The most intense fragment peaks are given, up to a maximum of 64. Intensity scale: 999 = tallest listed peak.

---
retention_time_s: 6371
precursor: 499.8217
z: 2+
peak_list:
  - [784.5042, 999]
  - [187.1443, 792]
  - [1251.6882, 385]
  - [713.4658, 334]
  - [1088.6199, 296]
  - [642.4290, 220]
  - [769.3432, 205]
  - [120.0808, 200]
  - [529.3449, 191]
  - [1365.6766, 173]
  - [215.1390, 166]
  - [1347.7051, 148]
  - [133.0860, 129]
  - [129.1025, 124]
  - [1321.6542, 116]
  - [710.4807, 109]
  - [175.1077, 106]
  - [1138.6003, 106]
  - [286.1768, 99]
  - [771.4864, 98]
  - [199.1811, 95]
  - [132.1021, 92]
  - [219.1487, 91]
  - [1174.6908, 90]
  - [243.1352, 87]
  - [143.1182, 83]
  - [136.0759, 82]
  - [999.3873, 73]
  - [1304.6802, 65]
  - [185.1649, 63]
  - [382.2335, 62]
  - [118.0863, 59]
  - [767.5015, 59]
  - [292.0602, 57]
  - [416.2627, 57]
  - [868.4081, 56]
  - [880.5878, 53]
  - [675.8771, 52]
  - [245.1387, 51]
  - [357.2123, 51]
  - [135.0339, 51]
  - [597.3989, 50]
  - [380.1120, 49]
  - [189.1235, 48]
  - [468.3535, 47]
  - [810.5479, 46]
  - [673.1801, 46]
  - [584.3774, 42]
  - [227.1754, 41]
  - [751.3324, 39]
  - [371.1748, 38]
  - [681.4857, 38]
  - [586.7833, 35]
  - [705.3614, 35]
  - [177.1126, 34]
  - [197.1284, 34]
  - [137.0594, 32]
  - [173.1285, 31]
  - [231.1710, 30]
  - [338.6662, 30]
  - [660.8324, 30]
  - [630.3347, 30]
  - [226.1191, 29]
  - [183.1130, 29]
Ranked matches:
1. TLAAIIRQL (prob. 99%)
Chemical formula: C45H83N13O12; Monoisotopic mass: 997.6284 Da; Precursor mass error: +0.4 ppm; Protein match: Actin-binding protein WASF3 (WASF3, Q9UPY6); Location: 33-41; Taxon: Homo sapiens; Residues whose order the peaks leave open: T1-L2, R7-Q8
Fragment matches: y1+ at 132.1021; y3+ at 416.2627; y4+ at 529.3449; y5+ at 642.4290; y6+ at 713.4658; y7+ at 784.5042; b2+ at 215.1390; b3+ at 286.1768; b4+ at 357.2123; y2-NH3+ at 243.1352; b2-H2O+ at 197.1284; a2+ at 187.1443; internal II-CO at 199.1811; internal II at 227.1754

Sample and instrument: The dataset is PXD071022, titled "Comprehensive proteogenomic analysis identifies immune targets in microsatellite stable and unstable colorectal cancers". The sample analysed here came from Homo sapiens. Conditions of this sample: material: primary tumor tissue (colon); clinical group: colorectal adenocarcinoma; extract: HLA class I peptides (W6/32 immunoprecipitation). Prep note: protease digestion skipped. The spectra were recorded on Orbitrap Ascend.